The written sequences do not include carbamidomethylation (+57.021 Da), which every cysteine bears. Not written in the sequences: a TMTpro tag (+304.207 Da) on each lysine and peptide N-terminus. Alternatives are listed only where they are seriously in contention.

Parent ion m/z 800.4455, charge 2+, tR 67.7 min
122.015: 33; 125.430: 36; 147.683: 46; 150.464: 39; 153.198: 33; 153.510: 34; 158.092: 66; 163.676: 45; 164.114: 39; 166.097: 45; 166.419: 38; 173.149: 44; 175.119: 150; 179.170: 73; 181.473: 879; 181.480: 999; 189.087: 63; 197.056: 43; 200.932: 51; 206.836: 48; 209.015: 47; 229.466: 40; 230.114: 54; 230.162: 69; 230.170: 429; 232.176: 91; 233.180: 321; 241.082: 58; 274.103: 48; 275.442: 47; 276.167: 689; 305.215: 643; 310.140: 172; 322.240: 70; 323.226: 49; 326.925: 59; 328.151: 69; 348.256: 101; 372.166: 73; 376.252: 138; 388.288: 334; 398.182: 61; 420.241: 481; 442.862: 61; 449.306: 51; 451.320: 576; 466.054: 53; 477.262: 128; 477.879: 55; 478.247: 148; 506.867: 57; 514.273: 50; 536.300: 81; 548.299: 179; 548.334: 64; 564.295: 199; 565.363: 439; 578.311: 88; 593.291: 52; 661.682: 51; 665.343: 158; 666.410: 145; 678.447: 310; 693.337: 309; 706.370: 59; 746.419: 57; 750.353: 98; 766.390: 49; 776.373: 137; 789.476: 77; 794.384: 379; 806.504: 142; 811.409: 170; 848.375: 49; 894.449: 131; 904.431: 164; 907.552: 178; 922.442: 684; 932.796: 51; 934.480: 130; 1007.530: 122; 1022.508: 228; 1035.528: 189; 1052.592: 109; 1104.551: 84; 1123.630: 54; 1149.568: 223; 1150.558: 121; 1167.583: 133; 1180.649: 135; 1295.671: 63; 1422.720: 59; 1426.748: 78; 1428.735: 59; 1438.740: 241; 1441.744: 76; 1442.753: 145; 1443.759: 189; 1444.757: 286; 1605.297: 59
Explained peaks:
305.215 → tag ion
420.241 → b1
451.320 → y1
477.262 → b2
536.300 → a3
564.295 → b3
665.343 → a4
666.410 → y3
693.337 → b4
907.552 → y5
934.480 → b6
1123.630 → y7
1149.568 → b8
1180.649 → y8
Best candidate: DGSEQISQK
Certainty: 0.95
Other candidates: nothing close
PTMs: only the fixed ones
Formula: C55[13C]14H116N14[15N]4O24
Monoisotopic mass: 1598.8761 Da
Mass error: +0.2 ppm
Matched intensity: 22%
From protein: Transcription regulator protein BACH1 (BACH1, O14867)
Position in protein: 423-431
Order not fixed by the main ion series: Q5-I6, S7-Q8

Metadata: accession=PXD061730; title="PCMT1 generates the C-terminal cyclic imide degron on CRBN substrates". Species in the dataset: Homo sapiens and Mus musculus. Sample conditions: run type: fraction series; material: hippocampus; tmt channels: wild type and Crbn knockout mice (4 each); fraction: 14. Proteins were proteolysed with trypsin. The instrument in this experiment was Orbitrap Eclipse; ions were fragmented by HCD.